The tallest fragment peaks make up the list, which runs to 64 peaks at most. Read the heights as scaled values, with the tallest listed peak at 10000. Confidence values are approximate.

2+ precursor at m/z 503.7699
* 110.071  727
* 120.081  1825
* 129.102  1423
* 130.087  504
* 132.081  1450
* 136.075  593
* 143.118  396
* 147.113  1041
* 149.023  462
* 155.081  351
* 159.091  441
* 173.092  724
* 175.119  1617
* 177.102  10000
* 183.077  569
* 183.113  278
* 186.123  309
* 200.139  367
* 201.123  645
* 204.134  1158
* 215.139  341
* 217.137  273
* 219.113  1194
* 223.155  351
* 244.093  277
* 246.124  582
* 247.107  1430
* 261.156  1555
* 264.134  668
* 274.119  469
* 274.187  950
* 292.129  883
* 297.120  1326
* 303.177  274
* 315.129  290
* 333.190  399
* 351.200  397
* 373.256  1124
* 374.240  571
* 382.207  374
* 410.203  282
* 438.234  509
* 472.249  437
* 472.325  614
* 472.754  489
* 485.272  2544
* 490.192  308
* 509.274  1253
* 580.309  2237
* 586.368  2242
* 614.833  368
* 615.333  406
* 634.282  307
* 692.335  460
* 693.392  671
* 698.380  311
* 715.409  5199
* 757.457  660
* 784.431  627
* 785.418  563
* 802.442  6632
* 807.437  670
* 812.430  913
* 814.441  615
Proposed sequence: (cam)-FSENVVVR
Match probability: 0.85
Also possible: none in contention
Modifications: carbamidomethylation on the N-terminus
Molecular formula: C44H71N13O14
Intensity explained: 51%
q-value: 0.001
Observed mass: 1005.525 Da
Order not shown by the fragments: none
Fragment matches:
* 110.071  727 ?
* 120.081  1825 imm(F)
* 129.102  1423 ?
* 130.087  504 ?
* 132.081  1450 ?
* 136.075  593 ?
* 143.118  396 ?
* 147.113  1041 ?
* 149.023  462 ?
* 155.081  351 ?
* 159.091  441 ?
* 173.092  724 ?
* 175.119  1617 y1
* 177.102  10000 a1
* 183.077  569 ?
* 183.113  278 ?
* 186.123  309 ?
* 200.139  367 ?
* 201.123  645 ?
* 204.134  1158 ?
* 215.139  341 ?
* 217.137  273 ?
* 219.113  1194 ?
* 223.155  351 ?
* 244.093  277 internal EN
* 246.124  582 ?
* 247.107  1430 ?
* 261.156  1555 ?
* 264.134  668 a2
* 274.119  469 b2-H2O
* 274.187  950 y2
* 292.129  883 b2
* 297.120  1326 ?
* 303.177  274 ?
* 315.129  290 ?
* 333.190  399 ?
* 351.200  397 ?
* 373.256  1124 y3
* 374.240  571 ?
* 382.207  374 ?
* 410.203  282 ?
* 438.234  509 ?
* 472.249  437 ?
* 472.325  614 y4
* 472.754  489 ?
* 485.272  2544 ?
* 490.192  308 ?
* 509.274  1253 ?
* 580.309  2237 ?
* 586.368  2242 y5
* 614.833  368 ?
* 615.333  406 ?
* 634.282  307 b5
* 692.335  460 ?
* 693.392  671 ?
* 698.380  311 y6-NH3
* 715.409  5199 y6
* 757.457  660 ?
* 784.431  627 y7-H2O
* 785.418  563 y7-NH3
* 802.442  6632 y7
* 807.437  670 ?
* 812.430  913 ?
* 814.441  615 ?

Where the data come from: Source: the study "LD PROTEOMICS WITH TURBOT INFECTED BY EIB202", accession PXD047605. The analysed material came from Scophthalmus maximus. Experimental condition: material: liver lipid droplets; time: 48 hours post-injection; treatment: PBS injection (control). Proteins were digested with trypsin. Mass spectrometer Q Exactive HF, fragmentation HCD.